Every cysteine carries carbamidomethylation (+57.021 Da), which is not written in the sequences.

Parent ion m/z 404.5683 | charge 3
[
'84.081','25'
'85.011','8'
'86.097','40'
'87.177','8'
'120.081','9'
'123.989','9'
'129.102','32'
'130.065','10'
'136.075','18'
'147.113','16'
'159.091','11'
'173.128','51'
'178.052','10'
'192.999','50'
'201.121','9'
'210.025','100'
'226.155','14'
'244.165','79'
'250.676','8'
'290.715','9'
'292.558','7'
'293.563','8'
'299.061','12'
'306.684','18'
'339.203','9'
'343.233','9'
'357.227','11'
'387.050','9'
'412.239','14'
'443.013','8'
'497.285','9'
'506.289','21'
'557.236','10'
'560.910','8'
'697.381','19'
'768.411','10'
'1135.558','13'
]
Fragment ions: imm(K-NH3) 84.081, imm(L/I) 86.097, y1-H2O 129.102, y1 147.113, imm(W) 159.091, a2 173.128, b2 201.121, y2-H2O 226.155, y2 244.165, y3 343.233, b3 357.227, y9-H2O^2 497.285, y9^2 506.289, b6 697.381
Top candidate: SLRPWGTAVPK (confidence 99%)
Mods: none | Theoretical neutral mass: 1210.6822 Da | Precursor error: +0.7 ppm | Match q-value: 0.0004

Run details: Organisms in this study: Leishmania tarentolae and Trypanosoma cruzi cruzi. Digestion enzyme: trypsin. Spectra from Q Exactive.